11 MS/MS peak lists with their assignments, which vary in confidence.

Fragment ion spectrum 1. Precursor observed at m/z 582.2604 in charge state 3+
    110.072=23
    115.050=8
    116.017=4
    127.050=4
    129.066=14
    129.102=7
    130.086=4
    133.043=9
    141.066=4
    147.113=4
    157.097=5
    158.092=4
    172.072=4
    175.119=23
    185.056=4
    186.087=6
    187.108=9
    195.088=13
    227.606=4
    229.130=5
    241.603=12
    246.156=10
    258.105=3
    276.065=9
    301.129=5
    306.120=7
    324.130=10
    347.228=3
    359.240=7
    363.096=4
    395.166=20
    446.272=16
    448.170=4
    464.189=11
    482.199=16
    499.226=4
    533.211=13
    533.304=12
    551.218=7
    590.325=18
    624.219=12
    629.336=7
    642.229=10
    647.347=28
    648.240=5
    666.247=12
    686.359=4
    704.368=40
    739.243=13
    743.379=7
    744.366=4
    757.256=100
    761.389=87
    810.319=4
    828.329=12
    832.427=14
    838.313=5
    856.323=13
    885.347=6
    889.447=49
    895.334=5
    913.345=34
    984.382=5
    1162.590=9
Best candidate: HGEASC(+57.02)DVGAGGGGSSIAR 0.99
Intensity explained: 88%
Interpreted peaks:
757.256	b7
761.389	y9
889.447	y11
704.368	y8
913.345	b9
647.347	y7
175.119	y1
110.072	Imm-H
395.166	b4
590.325	y6
482.199	b5
446.272	y4
129.066	int. GA
832.427	y10
195.088	b2
739.243	b7-H2O
856.323	b8
828.329	a8
624.219	b6-H2O
241.603	b5²⁺
533.304	y5
464.189	b5-H2O
324.130	b3
246.156	y2
642.229	b6
133.043	Imm-C(cam)
276.065	int. C(+57.02)D
115.050	int. GG
359.240	y3
743.379	y9-H2O
629.336	y7-H2O
306.120	b3-H2O
129.102	int. VG-CO
186.087	int. GAG
885.347	a9
895.334	b9-H2O
157.097	int. VG
838.313	b8-H2O
229.130	y2-NH3
984.382	b10
172.072	int. GGG
363.096	int. SC(+57.02)D
448.170	b9-H2O²⁺
744.366	y9-NH3
686.359	y8-H2O
158.092	y1-NH3

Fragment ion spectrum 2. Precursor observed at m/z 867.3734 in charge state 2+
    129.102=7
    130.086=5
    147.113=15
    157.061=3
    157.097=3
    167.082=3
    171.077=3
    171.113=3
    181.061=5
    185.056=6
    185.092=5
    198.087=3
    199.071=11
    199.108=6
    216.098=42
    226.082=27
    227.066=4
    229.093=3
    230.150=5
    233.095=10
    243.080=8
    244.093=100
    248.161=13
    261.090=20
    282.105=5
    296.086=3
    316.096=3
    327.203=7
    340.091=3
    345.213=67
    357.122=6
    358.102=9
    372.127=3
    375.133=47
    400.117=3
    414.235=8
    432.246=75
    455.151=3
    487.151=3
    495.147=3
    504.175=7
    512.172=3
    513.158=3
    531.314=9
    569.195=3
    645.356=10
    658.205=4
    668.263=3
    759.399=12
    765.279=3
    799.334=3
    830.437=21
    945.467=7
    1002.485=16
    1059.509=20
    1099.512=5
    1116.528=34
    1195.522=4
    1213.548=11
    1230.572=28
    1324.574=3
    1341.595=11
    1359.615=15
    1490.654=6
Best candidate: NEMENGGGDANNVSPTK 0.99
Intensity explained: 88%
Interpreted peaks:
244.093	b2
432.246	y4
345.213	y3
375.133	b3
216.098	a2
1116.528	y12
1230.572	y13
226.082	b2-H2O
830.437	y8
261.090	int. EM
1059.509	y11
1002.485	y10
147.113	y1
1359.615	y14
248.161	y2
759.399	y7
1341.595	y14-H2O
1213.548	y13-NH3
645.356	y6
233.095	int. EM-CO
531.314	y5
414.235	y4-H2O
243.080	int. EM-H2O
504.175	b4
327.203	y3-H2O
945.467	y9
129.102	y1-H2O
1490.654	y15
357.122	b3-H2O
199.108	int. PT
1099.512	y12-NH3
130.086	y1-NH3
185.092	int. SP
230.150	y2-H2O
227.066	b2-NH3
487.151	b4-NH3
229.093	int. NN
157.097	int. SP-CO
171.113	int. PT-CO
167.082	int. SP-H2O

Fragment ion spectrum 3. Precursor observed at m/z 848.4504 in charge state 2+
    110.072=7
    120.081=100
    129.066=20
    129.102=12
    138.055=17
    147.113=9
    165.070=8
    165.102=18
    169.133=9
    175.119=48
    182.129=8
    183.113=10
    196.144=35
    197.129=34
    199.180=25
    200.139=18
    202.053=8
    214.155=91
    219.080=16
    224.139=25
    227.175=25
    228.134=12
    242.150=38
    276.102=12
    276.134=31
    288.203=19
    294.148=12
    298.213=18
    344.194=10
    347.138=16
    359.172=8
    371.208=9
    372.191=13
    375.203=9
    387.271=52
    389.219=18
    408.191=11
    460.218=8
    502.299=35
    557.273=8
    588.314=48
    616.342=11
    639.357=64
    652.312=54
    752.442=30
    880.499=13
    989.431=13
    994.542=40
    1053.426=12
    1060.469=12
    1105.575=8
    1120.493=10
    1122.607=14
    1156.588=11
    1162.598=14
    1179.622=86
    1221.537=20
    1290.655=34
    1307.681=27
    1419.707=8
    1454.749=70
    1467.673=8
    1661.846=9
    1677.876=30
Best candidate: QIFQGQNQIHDVLR 0.99
Intensity explained: 59%
Interpreted peaks:
120.081	Imm-F
214.155	a2
1179.622	y10
1454.749	y12
639.357	y5
387.271	y3
175.119	y1
994.542	y8
242.150	b2
502.299	y4
1290.655	y11-NH3
276.134	int. FQ
752.442	y6
1307.681	y11
224.139	b2-H2O
288.203	y2
389.219	b3
1122.607	y9
1162.598	y10-NH3
880.499	y7
372.191	b3-NH3
371.208	b3-H2O
557.273	b5-NH3
1105.575	y9-NH3
110.072	Imm-H

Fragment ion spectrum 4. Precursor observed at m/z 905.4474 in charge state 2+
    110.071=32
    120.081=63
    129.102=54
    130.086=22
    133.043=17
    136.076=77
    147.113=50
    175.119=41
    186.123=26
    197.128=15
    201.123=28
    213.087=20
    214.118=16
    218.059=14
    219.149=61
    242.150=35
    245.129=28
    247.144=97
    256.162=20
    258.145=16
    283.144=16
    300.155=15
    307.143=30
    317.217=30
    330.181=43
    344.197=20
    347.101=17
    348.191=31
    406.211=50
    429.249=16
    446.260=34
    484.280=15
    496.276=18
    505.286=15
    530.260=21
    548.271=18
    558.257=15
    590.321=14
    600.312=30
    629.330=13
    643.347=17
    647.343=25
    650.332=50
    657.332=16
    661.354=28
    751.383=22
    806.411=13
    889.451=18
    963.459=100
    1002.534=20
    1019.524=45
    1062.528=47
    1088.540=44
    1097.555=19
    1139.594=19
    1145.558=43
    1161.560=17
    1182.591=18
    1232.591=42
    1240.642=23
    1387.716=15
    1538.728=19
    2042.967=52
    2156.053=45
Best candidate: VFVTMSGPDNSGLVMQK 0.80 or VFTVMSGPDNSGLVMQK 0.10
Interpreted peaks, taking the likeliest candidate:
247.144	b2
120.081	Imm-F
219.149	a2
129.102	y1-H2O
406.211	y3
147.113	y1
1088.540	y10
1145.558	y11
330.181	int. FVT-H2O
1232.591	y12
348.191	int. FVT
130.086	y1-NH3
344.197	int. LVM
429.249	b4-H2O
258.145	y2-NH3

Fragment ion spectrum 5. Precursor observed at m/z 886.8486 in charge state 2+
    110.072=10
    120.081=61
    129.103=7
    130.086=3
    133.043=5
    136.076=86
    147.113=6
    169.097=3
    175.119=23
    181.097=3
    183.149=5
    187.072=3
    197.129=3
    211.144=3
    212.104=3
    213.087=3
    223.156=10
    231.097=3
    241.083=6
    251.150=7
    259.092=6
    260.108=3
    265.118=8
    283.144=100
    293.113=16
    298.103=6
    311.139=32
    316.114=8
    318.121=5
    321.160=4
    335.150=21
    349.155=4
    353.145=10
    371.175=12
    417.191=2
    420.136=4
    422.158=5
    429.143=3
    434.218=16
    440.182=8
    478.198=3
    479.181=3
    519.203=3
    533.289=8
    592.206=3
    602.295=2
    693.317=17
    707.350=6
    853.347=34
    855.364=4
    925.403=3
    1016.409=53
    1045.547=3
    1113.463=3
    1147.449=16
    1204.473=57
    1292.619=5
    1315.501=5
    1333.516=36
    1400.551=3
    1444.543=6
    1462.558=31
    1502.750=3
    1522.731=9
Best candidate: FYEEGMYC(+57.02)C(+57.02)VVC(+57.02)R 0.99
Intensity explained: 82%
Interpreted peaks:
283.144	a2
136.076	Imm-Y
120.081	Imm-F
1204.473	y9
1016.409	y7
1333.516	y10
853.347	y6
311.139	b2
1462.558	y11
175.119	y1
335.150	y2
693.317	y5
1147.449	y8
293.113	int. YE
434.218	y3
440.182	b3
265.118	int. YE-CO
533.289	y4
316.114	int. EEG
241.083	int. EE-H2O
259.092	int. EE
1444.543	y11-H2O
298.103	int. EEG-H2O
1315.501	y10-H2O
318.121	y2-NH3
422.158	int. YEE
133.043	Imm-C(cam)
420.136	int. C(+57.02)C(+57.02)V
231.097	int. EE-CO
187.072	int. EG
519.203	int. C(+57.02)C(+57.02)VV
260.108	int. C(+57.02)V
417.191	y3-NH3

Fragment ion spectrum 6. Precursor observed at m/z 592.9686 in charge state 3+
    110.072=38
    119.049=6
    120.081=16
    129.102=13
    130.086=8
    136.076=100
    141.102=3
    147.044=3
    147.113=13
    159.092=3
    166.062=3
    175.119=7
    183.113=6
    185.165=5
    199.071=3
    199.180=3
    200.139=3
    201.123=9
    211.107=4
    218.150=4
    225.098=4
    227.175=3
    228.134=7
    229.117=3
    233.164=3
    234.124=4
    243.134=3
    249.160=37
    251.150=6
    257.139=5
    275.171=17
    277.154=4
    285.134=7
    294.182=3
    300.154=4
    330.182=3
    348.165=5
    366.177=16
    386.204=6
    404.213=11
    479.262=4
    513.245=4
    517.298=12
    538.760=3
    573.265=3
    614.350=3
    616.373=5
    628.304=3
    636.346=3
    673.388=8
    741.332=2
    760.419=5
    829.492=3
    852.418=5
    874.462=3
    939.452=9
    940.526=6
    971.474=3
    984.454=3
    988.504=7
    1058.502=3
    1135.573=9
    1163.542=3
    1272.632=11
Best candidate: YIDIHFNNSGVIEGAK 0.99
Intensity explained: 75%
Interpreted peaks:
136.076	Imm-Y
110.072	Imm-H
249.160	a2
275.171	y3
366.177	int. DIH
120.081	Imm-F
129.102	y1-H2O
147.113	y1
517.298	y5
1272.632	y12
404.213	y4
1135.573	y11
201.123	y2-NH3
673.388	y7
130.086	y1-NH3
988.504	y10
285.134	int. HF
251.150	int. IH
386.204	y4-H2O
760.419	y8
257.139	int. HF-CO
218.150	y2
479.262	int. IDIH
300.154	int. IEG
513.245	int. DIHF
277.154	b2
874.462	y9
971.474	y10-NH3
628.304	y12-NH3²⁺
200.139	y2-H2O
243.134	int. IE
229.117	int. ID

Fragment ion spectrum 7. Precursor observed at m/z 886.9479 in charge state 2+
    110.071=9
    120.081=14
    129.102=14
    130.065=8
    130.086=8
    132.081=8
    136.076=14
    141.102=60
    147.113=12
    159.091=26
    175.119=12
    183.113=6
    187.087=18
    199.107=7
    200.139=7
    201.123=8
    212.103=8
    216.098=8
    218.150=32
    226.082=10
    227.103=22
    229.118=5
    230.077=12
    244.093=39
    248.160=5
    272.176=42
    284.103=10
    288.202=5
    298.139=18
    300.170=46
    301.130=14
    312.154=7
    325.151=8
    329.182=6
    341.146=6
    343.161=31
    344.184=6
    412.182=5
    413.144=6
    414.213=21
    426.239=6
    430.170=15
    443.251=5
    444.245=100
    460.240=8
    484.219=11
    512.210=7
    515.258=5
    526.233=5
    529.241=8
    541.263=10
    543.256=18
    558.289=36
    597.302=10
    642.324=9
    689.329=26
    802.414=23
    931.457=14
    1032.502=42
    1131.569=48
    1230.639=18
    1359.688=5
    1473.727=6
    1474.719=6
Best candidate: LWNEVVTELMNPEAK 0.99
Intensity explained: 78%
Interpreted peaks:
444.245	y4
1131.569	y10
300.170	b2
1032.502	y9
272.176	a2
244.093	int. NE
558.289	y5
218.150	y2
343.161	int. NEV
159.091	Imm-W
689.329	y6
802.414	y7
227.103	int. PE
414.213	b3
298.139	int. PEA
543.256	b4
1230.639	y11
430.170	int. WNE
129.102	y1-H2O
931.457	y8
301.130	int. WN
147.113	y1
541.263	y5-NH3
226.082	int. NE-H2O
642.324	b5
325.151	int. NEV-H2O
216.098	int. NE-CO
212.103	int. NP
529.241	int. WNEV
130.086	y1-NH3
201.123	y2-NH3
200.139	y2-H2O
199.107	int. PE-CO
344.184	int. TEL
1474.719	y13+i
329.182	y3-H2O
426.239	y4-H2O
341.146	int. NPE
1473.727	y13
526.233	b4-NH3
515.258	a4
229.118	int. EV
412.182	int. NPEA
443.251	int. VTEL
1359.688	y12

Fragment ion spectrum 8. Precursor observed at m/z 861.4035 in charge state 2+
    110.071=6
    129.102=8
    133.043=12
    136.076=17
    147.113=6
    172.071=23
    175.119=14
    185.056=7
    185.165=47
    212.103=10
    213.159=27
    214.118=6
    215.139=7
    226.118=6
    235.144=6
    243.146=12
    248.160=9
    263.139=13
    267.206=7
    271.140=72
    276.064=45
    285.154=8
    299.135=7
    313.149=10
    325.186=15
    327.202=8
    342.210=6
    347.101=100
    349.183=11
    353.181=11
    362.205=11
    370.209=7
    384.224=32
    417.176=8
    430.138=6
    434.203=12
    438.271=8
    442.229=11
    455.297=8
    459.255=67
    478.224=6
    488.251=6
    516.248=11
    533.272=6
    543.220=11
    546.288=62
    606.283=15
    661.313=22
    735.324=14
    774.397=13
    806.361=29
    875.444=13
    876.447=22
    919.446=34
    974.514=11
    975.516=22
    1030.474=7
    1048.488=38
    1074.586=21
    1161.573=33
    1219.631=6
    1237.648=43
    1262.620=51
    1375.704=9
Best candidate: C(+57.02)DALTLELAEQESSR 0.99
Intensity explained: 36%
Interpreted peaks:
347.101	b3
1262.620	y11
276.064	b2
1048.488	y9
919.446	y8
1161.573	y10
806.361	y7
606.283	y5
175.119	y1
735.324	y6
133.043	a1
349.183	y3
543.220	b5-H2O
442.229	int. LAEQ
1375.704	y12
1030.474	y9-H2O
478.224	y4

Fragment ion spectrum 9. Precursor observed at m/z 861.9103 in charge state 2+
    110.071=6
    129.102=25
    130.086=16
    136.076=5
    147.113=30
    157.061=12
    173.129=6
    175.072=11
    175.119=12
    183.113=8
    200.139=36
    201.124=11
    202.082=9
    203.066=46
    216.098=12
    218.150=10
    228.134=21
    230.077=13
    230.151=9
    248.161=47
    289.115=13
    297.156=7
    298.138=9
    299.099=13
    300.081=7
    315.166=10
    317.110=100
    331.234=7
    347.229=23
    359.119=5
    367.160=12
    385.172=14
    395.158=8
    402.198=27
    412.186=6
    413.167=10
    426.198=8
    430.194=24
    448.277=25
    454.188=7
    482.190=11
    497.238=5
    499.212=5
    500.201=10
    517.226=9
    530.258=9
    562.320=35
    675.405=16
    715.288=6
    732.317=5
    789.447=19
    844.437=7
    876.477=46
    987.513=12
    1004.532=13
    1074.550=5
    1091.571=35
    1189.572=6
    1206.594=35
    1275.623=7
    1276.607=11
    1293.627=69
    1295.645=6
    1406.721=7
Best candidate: SDNLSDSQSNLNTVTK 0.99
Intensity explained: 85%
Interpreted peaks:
317.110	b3
1293.627	y12
248.161	y2
876.477	y8
203.066	b2
200.139	int. NL-CO
1091.571	y10
562.320	y5
1206.594	y11
147.113	y1
402.198	a4
448.277	y4
129.102	y1-H2O
430.194	b4
347.229	y3
228.134	int. NL
789.447	y7
675.405	y6
130.086	y1-NH3
230.077	int. DN
289.115	a3
299.099	b3-H2O
1004.532	y9
216.098	int. SQ
987.513	y9-NH3
201.124	int. LS
175.072	a2
1276.607	y12-NH3
315.166	int. NLS
500.201	b5-NH3
413.167	b4-NH3
230.151	y2-H2O
202.082	int. SN
517.226	b5
183.113	int. LS-H2O
1275.623	y12-H2O
1406.721	y13
300.081	b3-NH3
297.156	int. NLS-H2O
1189.572	y11-NH3
412.186	b4-H2O
173.129	int. LS-CO
499.212	b5-H2O
1074.550	y10-NH3

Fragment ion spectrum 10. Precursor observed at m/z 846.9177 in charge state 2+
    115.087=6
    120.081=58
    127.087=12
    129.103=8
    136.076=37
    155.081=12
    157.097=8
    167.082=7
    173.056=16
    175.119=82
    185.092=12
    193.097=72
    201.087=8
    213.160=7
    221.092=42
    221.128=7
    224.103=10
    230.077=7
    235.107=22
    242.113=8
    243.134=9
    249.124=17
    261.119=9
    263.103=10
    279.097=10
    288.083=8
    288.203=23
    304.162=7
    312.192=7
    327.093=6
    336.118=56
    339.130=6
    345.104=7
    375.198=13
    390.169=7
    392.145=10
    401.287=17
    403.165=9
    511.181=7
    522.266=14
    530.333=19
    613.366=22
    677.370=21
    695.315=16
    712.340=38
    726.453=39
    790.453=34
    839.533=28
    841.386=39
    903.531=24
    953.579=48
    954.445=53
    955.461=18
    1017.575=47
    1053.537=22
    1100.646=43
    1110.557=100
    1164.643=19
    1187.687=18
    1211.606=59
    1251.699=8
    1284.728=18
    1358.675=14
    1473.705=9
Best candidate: DGDGPSFNLLM(+15.99)ELLR 0.99
Intensity explained: 43%
Interpreted peaks:
175.119	y1
120.081	Imm-F
953.579	y8-CH4SO
1017.575	y8
1100.646	y9-CH4SO
726.453	y6-CH4SO
790.453	y6
839.533	y7-CH4SO
903.531	y7
288.203	y2
613.366	y5-CH4SO
677.370	y5
530.333	y4
1164.643	y9
1284.728	y11-CH4SO
401.287	y3
173.056	b2
224.103	int. GPS-H2O
242.113	int. GPS
288.083	b3
230.077	int. GDG
345.104	b4
511.181	b6-H2O
390.169	int. LM(+15.99)E
327.093	b4-H2O

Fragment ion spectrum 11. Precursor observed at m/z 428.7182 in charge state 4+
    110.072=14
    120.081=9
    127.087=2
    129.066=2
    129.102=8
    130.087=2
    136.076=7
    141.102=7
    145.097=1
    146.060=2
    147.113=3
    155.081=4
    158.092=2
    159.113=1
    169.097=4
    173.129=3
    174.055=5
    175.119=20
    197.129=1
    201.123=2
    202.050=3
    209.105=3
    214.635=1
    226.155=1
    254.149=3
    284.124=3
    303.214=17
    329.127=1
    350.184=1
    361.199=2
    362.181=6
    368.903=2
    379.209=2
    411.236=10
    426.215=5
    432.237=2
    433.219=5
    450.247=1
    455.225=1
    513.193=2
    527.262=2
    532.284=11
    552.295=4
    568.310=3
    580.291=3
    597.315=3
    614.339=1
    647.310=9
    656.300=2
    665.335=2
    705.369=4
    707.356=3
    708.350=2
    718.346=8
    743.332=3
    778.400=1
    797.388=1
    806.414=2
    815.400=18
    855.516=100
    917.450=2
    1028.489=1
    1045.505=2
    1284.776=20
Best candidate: QIHAFQATPADGGDKR 0.99
Intensity explained: 38%
Interpreted peaks:
175.119	y1
815.400	y8
303.214	y2
110.072	Imm-H
532.284	y5
647.310	y6
120.081	Imm-F
718.346	y7
362.181	b3-NH3
433.219	b4-NH3
284.124	int. PAD
597.315	b5
707.356	b6-H2O
580.291	b5-NH3
513.193	int. PADGGD
708.350	b6-NH3
158.092	y1-NH3
361.199	b3-H2O
432.237	b4-H2O
379.209	b3
450.247	b4
797.388	y8-H2O
778.400	b7-H2O

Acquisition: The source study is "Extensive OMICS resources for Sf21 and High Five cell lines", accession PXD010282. The study's record names Spodoptera frugiperda and Trichoplusia ni. The proteins were cleaved with trypsin. Fragment m/z values are singly charged equivalents where a charge could be assigned, and as recorded otherwise.